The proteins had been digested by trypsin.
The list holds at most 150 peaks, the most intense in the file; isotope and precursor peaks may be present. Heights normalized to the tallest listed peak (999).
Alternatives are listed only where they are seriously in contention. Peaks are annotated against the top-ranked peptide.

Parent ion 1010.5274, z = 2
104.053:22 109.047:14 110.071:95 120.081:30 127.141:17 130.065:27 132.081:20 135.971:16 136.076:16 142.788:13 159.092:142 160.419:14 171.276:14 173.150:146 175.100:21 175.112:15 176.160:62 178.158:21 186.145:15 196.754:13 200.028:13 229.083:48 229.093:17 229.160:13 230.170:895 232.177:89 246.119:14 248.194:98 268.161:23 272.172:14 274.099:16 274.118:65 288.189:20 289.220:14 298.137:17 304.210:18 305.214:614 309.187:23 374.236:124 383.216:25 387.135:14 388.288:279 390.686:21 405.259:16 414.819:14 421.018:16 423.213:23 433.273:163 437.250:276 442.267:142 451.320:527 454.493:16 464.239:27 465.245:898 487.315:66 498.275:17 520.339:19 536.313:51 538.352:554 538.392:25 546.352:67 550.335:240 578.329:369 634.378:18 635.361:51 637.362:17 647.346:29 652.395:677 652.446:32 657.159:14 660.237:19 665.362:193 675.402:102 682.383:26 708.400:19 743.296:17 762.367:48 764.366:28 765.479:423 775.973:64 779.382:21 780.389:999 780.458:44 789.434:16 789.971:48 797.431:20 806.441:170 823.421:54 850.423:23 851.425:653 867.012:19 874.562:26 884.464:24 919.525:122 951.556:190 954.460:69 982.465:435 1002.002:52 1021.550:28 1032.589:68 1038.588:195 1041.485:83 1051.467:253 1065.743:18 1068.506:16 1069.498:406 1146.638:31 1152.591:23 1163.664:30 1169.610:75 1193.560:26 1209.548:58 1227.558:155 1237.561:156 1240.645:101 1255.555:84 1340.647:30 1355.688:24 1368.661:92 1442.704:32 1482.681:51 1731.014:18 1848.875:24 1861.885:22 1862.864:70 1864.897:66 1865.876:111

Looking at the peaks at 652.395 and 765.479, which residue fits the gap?
The residue matching the gap of 113.084 is leucine or isoleucine (L/I), residue mass 113.084.

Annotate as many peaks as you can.
780.389 [b4]; 465.245 [b1]; 652.395 [y3]; 851.425 [b5]; 305.214 [whole tag]; 538.352 [y2]; 451.320 [y1]; 982.465 [b6]; 765.479 [y4]; 1069.498 [b7]; 578.329 [b2]; 437.250 [a1]; 550.335 [a2]; 1038.588 [y6]; 665.362 [b3]; 951.556 [y5]; 1237.561 [b8-H2O]; 159.092 [immonium W]; 1368.661 [b9]; 274.118 [internal SW]; 647.346 [b3-H2O]; 1355.688 [y9]; 104.053 [immonium M]; 520.339 [y2-H2O]; 634.378 [y3-H2O]; 637.362 [a3]

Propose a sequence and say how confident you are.
(tmtpro)-C(cam)ISDAMSWLNSK(tmtpro) (almost certain)

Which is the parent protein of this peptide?
Heat shock 70 kDa protein 4L (HSPA4L, O95757), residues 740 to 751.